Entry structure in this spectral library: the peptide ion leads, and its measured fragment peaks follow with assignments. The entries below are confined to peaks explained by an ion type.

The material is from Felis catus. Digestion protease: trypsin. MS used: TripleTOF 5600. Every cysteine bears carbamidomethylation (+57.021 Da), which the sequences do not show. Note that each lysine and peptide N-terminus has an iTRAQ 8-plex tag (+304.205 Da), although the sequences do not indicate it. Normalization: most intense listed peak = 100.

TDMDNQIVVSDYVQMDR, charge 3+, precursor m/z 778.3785
- 136.074;18 = Y immonium
- 175.117;38 = y1
- 228.133;6 = int(VQ)
- 230.077;8 = int(DN)
- 273.116;9 = y2-NH3
- 290.145;8 = y2
- 302.136;8 = int(VSD)
- 305.210;10 = cleaved tag
- 406.256;19 = b1
- 421.184;8 = y3
- 465.197;10 = int(VSDY)
- 503.280;7 = b2-H2O
- 521.279;64 = b2
- 532.228;8 = y4-NH3
- 549.250;21 = y4
- 648.323;17 = y5
- 652.322;7 = b3
- 767.346;44 = b4
- 811.388;64 = y6
- 881.397;30 = b5
- 898.412;11 = y15-NH3++
- 926.402;19 = y7
- 981.459;12 = a6
- 1009.458;100 = b6
- 1013.454;58 = y8
- 1112.514;41 = y9
- 1122.538;21 = b7
- 1211.555;24 = y10
- 1324.677;7 = y11
ID confidence: near certain, 99%